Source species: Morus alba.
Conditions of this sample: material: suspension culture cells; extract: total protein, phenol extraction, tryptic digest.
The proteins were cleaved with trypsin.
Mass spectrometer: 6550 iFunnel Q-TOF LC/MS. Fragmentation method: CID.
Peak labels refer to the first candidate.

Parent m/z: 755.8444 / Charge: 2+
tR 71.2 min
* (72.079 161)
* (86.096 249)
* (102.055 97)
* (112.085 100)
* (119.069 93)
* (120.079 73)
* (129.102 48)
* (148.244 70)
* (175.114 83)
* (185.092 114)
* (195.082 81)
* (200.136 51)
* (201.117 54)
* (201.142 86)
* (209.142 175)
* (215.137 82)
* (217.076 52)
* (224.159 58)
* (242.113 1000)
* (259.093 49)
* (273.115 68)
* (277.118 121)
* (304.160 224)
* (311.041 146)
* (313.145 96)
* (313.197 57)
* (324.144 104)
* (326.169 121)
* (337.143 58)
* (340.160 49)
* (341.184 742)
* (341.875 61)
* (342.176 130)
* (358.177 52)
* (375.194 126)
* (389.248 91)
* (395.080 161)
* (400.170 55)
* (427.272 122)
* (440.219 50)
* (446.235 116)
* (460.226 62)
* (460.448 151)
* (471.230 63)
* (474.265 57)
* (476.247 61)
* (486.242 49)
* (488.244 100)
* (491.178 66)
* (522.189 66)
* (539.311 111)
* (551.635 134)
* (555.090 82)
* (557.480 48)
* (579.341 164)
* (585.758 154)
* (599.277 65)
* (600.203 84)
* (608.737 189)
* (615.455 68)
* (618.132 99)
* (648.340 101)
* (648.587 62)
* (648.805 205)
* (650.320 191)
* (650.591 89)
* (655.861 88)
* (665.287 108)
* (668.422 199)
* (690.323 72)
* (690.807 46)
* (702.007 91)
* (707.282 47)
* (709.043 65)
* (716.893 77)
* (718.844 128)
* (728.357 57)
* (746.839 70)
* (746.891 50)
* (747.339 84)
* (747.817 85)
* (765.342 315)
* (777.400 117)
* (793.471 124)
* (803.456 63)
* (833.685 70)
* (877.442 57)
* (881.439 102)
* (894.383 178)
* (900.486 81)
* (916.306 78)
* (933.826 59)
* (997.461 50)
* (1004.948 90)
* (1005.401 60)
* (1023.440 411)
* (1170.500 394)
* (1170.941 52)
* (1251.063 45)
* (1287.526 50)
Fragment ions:
304.16: y2 +ER
375.19: y3 +A
446.24: y4 +A
650.32: y6 +GF
765.34: y7 +D
894.38: y8 +E
1023.44: y9 +E
1170.50: y10 +F
585.76: y10 2+
185.09: b2 +(ac)-AA
242.11: b3 +G
341.18: b4 +V
488.24: b5 +F
358.18: y3-NH3
690.32: y13-H2O 2+
690.81: y13-NH3 2+
599.28: b6-H2O
746.84: precursor-H2O 2+
747.34: precursor-NH3 2+
259.09: int EE
277.12: int FE
72.08: immonium V
102.06: immonium E
112.09: immonium R-NH3
120.08: immonium F
Ranked matches:
* (ac)-AAGVFEEDGFAAER (confident, 99%)
PTMs: acetylation on the N-terminus; Monoisotopic mass: 1509.6736 Da; Precursor mass error: +0.4 ppm; Intensity explained: 43%; Neutral mass: 1509.674 Da